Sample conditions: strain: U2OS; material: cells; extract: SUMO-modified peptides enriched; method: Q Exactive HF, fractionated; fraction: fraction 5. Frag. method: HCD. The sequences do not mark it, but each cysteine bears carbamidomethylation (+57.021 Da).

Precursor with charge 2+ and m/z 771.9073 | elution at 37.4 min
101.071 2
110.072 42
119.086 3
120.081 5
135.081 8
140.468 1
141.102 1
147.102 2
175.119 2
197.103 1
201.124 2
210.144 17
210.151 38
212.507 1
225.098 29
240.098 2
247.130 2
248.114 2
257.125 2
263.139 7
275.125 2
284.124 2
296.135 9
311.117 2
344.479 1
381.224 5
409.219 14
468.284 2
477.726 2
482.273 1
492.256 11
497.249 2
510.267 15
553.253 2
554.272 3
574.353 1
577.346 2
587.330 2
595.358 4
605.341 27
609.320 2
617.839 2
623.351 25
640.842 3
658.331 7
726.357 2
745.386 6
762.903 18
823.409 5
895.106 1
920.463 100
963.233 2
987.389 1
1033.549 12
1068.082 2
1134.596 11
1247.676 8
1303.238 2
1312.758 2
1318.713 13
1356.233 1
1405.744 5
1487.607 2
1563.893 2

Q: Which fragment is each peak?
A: H immonium 110.072 | F immonium 120.081 | a2 197.103 | b2 225.098 | y2 263.139 | b3 296.135 | a4 381.224 | b4 409.219 | a5 482.273 | b5-H2O 492.256 | y4 497.249 | b5 510.267 | y5 554.272 | a6 595.358 | b6-H2O 605.341 | b6 623.351 | b13^2 640.842 | y7 726.357 | precursor-H2O^2 762.903 | y8 823.409 | y9 920.463 | y10 1033.549 | y11 1134.596 | y12 1247.676 | y13 1318.713 | y14 1405.744

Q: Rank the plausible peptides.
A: HSALTIPPTAGPHPF (0.99)

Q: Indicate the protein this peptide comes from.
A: Arginine-glutamic acid dipeptide repeats protein (RERE, Q9P2R6), residues 1350 to 1364.

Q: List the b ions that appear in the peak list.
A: b2, b3, b4, b5, b6 and b13.

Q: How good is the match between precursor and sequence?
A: The expected m/z is 771.9068, making the error +0.6 ppm.